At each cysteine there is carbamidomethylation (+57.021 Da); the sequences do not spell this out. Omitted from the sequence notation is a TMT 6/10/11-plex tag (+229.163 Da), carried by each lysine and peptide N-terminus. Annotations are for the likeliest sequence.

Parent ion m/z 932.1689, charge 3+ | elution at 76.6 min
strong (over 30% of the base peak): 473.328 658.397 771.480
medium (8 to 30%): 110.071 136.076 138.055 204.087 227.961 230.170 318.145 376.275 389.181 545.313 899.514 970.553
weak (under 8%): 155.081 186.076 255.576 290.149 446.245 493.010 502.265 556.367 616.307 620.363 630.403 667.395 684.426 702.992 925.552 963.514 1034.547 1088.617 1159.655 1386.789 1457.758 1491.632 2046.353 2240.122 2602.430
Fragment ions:
ion	m/z
Imm-Y	136.076
int. PG	155.081
cleaved tag	230.170
int. PGY	318.145
y1	376.275
int. PGYA	389.181
b2	446.245
y2	473.328
int. PGYAL	502.265
b3	545.313
y3-CH4SO	556.367
int. PGYALN	616.307
y3	620.363
a4	630.403
b4	658.397
y4-CH4SO	684.426
b5	771.480
y6-CH4SO	899.514
b7	925.552
y6	963.514
y7-CH4SO	970.553
y7	1034.547
b8	1088.617
b9	1159.655
b11	1386.789
Match: ESVLIPGYALNCTIASQQM(+15.99)PK
Certainty: 99%
Molecular formula: C117[13C]8H206N28[15N]2O37S2
Theoretical neutral mass: 2793.4811 Da
Error: +1.4 ppm
Share of listed intensity explained: 78%
Bonds covered: 13 of 20
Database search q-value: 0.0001
Protein match: T-complex protein 1 subunit alpha (CCT1, P12613)
Residues: 210-230
Observed mass: 2793.485 Da
Residues whose order the peaks leave open: E1-S2, P6-G7, L10-N11, C12-I14, S16-Q18

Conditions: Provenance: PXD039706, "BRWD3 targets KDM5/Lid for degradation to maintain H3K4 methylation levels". The specimen is from Drosophila melanogaster. The sample: material: embryos; time: 18-24 h after egg laying; extract: anti-HA immunoprecipitation; mixed conditions: BRWD3-HA IP and Oregon-R control IP, 3 replicates each. Proteins were subjected to digestion with trypsin. MS instrument: Orbitrap Fusion | fragmentation: HCD.